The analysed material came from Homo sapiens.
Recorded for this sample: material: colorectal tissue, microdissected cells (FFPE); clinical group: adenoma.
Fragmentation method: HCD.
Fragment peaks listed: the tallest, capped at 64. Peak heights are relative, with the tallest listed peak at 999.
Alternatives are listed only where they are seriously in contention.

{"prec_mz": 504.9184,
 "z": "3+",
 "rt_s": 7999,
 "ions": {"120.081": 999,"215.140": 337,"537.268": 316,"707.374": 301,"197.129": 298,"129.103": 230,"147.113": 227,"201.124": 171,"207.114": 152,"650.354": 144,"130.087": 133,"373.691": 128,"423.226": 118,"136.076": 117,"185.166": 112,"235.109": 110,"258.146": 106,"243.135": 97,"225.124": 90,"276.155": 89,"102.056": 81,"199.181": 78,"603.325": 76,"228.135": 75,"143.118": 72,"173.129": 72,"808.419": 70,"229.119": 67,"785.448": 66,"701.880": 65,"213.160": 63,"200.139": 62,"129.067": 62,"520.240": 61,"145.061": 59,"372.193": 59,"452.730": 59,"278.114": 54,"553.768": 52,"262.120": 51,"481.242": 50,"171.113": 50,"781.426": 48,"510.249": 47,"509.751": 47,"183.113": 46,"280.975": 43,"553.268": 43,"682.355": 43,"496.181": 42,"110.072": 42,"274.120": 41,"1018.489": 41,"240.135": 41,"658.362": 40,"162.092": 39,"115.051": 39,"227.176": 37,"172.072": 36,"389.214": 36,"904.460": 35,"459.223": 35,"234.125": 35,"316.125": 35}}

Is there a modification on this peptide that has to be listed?
Negative.

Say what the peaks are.
- 120.081: F immonium
- 215.140: a2+
- 537.268: y4+
- 707.374: y6+
- 129.103: y1-H2O+
- 147.113: y1+
- 207.114: internal-FS-CO
- 650.354: y5+
- 130.087: y1-NH3+
- 423.226: y3+
- 235.109: internal-FS
- 258.146: y2-H2O+
- 243.135: b2+
- 225.124: b2-H2O+
- 276.155: y2+
- 102.056: a1+
- 228.135: internal-IN
- 143.118: internal-GI-CO
- 808.419: y7+
- 200.139: internal-IN-CO
- 520.240: y4-NH3+
- 145.061: internal-SG
- 372.193: b3-H2O+
- 452.730: y8-H2O++
- 553.768: y11-NH3++
- 262.120: internal-NF
- 481.242: y9-H2O++
- 171.113: internal-GI
- 510.249: y10-NH3++
- 509.751: y10-H2O++
- 553.268: y11-H2O++
- 1018.489: y10-H2O+
- 115.051: internal-GG
- 172.072: internal-GN
- 904.460: y8-H2O+
- 459.223: b4-H2O+
- 234.125: internal-NF-CO
- 316.125: internal-SGGN

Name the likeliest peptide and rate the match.
ELFSGGNTGINFEK - 0.99

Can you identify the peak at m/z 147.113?
The peak at m/z 147.113 is the ion y1+, which here means the last residue (K), charge 1+.